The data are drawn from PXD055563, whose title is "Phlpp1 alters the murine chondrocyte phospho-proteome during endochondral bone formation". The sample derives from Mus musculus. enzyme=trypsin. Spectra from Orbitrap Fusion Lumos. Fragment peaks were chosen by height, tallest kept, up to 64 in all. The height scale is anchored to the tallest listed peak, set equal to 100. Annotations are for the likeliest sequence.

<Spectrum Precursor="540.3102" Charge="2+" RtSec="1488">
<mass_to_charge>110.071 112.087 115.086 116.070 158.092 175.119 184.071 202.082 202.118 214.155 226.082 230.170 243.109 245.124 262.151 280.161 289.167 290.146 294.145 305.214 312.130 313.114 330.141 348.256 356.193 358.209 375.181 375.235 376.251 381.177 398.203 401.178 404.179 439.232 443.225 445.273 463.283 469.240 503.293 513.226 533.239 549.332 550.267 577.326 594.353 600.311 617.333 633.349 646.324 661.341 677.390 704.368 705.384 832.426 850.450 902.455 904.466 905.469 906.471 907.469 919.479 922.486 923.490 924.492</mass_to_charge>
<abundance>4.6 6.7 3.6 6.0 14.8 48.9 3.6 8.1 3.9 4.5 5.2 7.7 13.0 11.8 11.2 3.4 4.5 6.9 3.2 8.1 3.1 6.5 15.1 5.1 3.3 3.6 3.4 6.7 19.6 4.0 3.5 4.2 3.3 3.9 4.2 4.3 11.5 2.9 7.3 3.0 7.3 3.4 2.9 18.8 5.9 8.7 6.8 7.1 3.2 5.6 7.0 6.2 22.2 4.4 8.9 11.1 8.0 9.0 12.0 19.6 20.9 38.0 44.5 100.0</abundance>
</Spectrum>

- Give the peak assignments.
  {"175.119": "y1", "262.151": "y2", "375.235": "y3", "503.293": "y4", "617.333": "y5", "704.368": "y6", "376.251": "b1", "463.283": "b2", "577.326": "b3", "705.384": "b4", "158.092": "y1-NH3", "245.124": "y2-NH3", "358.209": "y3-NH3", "600.311": "y5-NH3", "445.273": "b2-H2O", "348.256": "a1", "549.332": "a3", "677.390": "a4", "312.130": "int SNQ-H2O", "330.141": "int SNQ", "356.193": "int NQI", "443.225": "int SNQI", "112.087": "imm. R-NH3", "305.214": "tag ion"}

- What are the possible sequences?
  [TMTpro]-ASNQISR (confidence 99%)

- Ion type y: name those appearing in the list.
  y1, y2, y3, y4, y5 and y6.